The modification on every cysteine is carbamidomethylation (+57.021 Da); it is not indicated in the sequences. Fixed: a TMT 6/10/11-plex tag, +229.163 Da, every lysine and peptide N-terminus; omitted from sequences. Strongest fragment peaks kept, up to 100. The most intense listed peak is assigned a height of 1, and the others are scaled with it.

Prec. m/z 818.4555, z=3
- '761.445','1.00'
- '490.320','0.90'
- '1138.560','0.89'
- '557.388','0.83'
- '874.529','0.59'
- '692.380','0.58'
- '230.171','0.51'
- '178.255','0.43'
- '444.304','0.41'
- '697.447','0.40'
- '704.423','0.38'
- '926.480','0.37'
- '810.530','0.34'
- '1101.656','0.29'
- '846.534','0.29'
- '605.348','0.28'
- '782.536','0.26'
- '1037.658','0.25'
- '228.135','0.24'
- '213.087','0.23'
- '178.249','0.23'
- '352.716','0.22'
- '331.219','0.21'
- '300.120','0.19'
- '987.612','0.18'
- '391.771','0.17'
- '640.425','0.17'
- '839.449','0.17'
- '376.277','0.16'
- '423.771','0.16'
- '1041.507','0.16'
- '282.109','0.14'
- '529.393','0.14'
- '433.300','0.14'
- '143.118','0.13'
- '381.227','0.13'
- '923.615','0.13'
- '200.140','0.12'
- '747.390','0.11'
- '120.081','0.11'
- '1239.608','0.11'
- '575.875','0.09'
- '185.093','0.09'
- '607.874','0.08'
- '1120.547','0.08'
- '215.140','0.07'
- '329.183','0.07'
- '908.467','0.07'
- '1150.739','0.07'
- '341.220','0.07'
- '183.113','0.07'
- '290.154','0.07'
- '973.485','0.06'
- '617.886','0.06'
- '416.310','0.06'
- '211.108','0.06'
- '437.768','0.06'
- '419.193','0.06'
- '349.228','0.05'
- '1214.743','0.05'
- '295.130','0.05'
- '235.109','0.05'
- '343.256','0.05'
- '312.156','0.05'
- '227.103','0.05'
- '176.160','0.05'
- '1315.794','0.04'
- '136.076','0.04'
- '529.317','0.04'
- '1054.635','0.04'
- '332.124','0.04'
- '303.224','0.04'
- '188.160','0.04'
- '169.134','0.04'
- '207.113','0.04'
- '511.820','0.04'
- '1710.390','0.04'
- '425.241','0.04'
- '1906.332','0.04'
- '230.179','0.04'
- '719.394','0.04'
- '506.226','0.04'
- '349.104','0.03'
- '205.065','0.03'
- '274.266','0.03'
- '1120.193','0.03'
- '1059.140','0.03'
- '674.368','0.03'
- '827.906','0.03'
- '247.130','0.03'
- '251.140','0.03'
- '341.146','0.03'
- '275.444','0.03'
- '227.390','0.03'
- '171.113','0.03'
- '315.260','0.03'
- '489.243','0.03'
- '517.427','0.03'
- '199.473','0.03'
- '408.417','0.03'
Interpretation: TLIM(ox)GILNLTPDSFSDGGK
Confidence: 99%
Modifications: oxidation on M4
Formula: C103[13C]8H183N23[15N]2O34S
Calculated monoisotopic mass: 2452.3289 Da
Mass error: +6.4 ppm
Matched intensity: 77%
Bond coverage: 18 of 18
Protein: Dihydropteroate synthase (Dhaf_0151, B8FZD6)
Species: Desulfitobacterium hafniense
Precursor neutral mass: 2452.345 Da
Order taken from the database: none
Fragment ions: 761.45 b_5, 490.32 y_3, 1138.56 y_9, 557.39 b_3, 874.53 b_6, 692.38 y_5, 230.17 whole tag, 444.30 b_2, 697.45 b_5-CH4SO, 704.42 b_4, 926.48 y_7, 810.53 b_6-CH4SO, 1101.66 b_8, 846.53 a_6, 605.35 y_4, 1037.66 b_8-CH4SO, 228.14 internal LN, 213.09 internal PD, 331.22 b_1, 300.12 internal PDS, 987.61 b_7, 640.43 b_4-CH4SO, 839.45 y_6, 376.28 y_1, 1041.51 y_8, 282.11 internal PDS-H2O, 529.39 a_3, 433.30 y_2, 143.12 internal GI-CO, 923.62 b_7-CH4SO, 200.14 internal LN-CO, 120.08 imm F, 1239.61 y_10, 185.09 internal PD-CO, 1120.55 y_9-H2O, 215.14 internal LT, 329.18 internal NLT, 908.47 y_7-H2O, 1150.74 b_9-CH4SO, 341.22 internal ILN, 416.31 a_2, 1214.74 b_9, 235.11 internal SF, 1315.79 b_10, 303.22 a_1, 207.11 internal SF-CO, 205.07 internal M(ox)G, 674.37 y_5-H2O, 171.11 internal GI

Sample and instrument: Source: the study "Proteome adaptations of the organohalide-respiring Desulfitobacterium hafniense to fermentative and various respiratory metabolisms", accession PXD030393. The sample was sourced from Desulfitobacterium hafniense DCB-2. Sample details: strain: DCB-2; material: cells; extract: OFF-Gel peptide fraction; fraction: 01. The digest was prepared with trypsin. Acquired on Orbitrap Fusion Lumos with HCD.